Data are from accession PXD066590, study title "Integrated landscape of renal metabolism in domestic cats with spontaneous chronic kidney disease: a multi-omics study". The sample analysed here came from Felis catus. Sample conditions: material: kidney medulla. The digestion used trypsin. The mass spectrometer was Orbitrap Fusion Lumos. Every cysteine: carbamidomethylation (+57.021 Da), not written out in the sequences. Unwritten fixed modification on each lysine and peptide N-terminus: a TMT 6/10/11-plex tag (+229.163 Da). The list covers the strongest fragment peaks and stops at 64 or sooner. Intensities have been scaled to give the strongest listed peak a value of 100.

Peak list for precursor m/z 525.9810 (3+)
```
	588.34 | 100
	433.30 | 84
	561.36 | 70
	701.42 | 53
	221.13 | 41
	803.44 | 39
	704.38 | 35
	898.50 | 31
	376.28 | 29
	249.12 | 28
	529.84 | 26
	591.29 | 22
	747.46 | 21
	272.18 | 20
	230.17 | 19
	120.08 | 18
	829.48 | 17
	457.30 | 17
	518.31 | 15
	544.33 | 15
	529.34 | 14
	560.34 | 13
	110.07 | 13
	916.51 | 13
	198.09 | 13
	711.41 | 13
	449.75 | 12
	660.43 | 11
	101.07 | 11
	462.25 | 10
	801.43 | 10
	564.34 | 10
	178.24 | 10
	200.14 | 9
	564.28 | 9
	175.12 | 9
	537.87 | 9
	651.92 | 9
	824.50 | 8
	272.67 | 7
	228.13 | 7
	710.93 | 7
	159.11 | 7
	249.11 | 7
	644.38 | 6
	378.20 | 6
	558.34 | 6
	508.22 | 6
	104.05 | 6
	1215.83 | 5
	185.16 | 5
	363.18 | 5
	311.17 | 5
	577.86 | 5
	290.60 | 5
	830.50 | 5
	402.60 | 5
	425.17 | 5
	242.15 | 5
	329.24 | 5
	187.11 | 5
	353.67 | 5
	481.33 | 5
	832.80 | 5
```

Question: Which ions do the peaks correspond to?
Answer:
376.28,y1+ +K
433.30,y2+ +G
561.36,y3+ +Q
660.43,y4+ +V
747.46,y5+ +S
329.24,b1+ +V
457.30,b3+ +AG
588.34,b4+ +M
701.42,b5+ +L
829.48,b6+ +Q
916.51,b7+ +S
544.33,y3-NH3+
272.67,y3-NH3++
898.50,b7-H2O+
560.34,a4+
159.11,internal SV-CO
187.11,internal SV
200.14,internal VQ-CO
228.13,internal VQ
242.15,internal LQ
101.07,imm(Q)
104.05,imm(M)
230.17,intact tag

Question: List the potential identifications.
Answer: VAGMLQSVQGK
How sure: firm, 99%